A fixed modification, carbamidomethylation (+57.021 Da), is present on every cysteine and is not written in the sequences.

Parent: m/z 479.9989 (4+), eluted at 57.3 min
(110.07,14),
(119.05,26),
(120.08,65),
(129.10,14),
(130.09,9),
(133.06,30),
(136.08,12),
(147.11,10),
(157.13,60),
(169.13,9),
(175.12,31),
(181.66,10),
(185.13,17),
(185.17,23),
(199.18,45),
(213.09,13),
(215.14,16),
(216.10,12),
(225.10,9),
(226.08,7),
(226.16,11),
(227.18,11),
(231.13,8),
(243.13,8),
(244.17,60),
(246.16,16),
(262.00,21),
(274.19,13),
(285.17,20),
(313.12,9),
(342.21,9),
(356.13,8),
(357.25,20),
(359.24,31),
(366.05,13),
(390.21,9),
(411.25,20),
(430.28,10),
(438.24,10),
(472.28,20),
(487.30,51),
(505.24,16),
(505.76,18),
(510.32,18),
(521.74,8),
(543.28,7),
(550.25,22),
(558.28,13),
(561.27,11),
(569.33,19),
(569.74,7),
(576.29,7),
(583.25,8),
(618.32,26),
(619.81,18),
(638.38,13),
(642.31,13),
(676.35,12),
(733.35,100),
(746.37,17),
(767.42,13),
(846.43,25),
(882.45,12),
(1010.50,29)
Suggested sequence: LAPVSHHPANSDGFGALAR (confidence 90%)
Precursor error: +0.6 ppm
Matched intensity: 26%
From protein: Uncharacterized NTE family protein Rv2565 (Rv2565, P9WIY7)
Residues: 282-300
Species: Mycobacterium tuberculosis
Assignments: Imm-H (110.07) | Imm-F (120.08) | a2 (157.13) | y1 (175.12) | b2 (185.13) | y2 (246.16) | y3 (359.24) | y4 (430.28) | y5 (487.30) | internal PVSHH (558.28) | b13++ (642.31)
Another precursor seems to contribute: AILEGADEQVHVR/3 at m/z 479.59, with y2 (274.19) | y3 (411.25) | y4 (510.32) | y5 (638.38) | y6 (767.42) | y9 (1010.50)

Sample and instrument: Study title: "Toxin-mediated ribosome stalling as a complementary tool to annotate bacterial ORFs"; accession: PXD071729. Origin (species): Mycobacterium tuberculosis H37Rv. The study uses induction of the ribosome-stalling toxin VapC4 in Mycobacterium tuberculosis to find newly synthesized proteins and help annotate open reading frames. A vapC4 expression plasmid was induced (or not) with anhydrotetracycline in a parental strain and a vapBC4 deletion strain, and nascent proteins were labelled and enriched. The proteins had been digested by trypsin. Instrument for these spectra: Orbitrap Eclipse.